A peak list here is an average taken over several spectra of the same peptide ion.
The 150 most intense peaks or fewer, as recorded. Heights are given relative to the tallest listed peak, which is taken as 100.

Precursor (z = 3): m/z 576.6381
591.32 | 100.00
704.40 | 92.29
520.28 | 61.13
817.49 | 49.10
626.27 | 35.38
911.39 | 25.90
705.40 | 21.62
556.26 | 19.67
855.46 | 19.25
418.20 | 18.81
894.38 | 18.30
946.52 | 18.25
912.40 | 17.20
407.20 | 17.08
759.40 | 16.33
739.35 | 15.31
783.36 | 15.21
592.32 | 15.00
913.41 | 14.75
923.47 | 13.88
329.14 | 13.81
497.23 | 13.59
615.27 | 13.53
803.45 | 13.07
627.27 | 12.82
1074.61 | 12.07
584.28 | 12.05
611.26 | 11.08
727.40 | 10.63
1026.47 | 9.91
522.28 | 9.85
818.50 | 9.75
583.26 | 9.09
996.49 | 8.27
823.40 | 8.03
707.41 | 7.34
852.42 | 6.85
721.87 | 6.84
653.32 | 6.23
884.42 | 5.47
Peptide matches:
#1 EGVPEAAQEILAIMTR (prob. 0.99)
PTMs: none | Monoisotopic mass: 1726.8924 Da | Share of listed intensity explained: 70% | Bond coverage: 9 of 15 | Order not fixed by the main ion series: E1-V3, P4-A6, M14-R16
Peak labels: [(329.14, "internal AQE"), (407.20, "y3"), (497.23, "internal PEAAQ"), (520.28, "y4"), (583.26, "b6"), (591.32, "y5"), (592.32, "y5 13C"), (626.27, "internal PEAAQE"), (627.27, "internal PEAAQE 13C"), (704.40, "y6"), (705.40, "y6 13C"), (721.87, "y13++"), (817.49, "y7"), (818.50, "y7 13C"), (894.38, "b9-NH3"), (911.39, "b9"), (912.40, "b9 13C"), (913.41, "b9 13C2"), (946.52, "y8"), (1074.61, "y9")]

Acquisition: Source organism: Zea mays. How were the ions fragmented? By CID.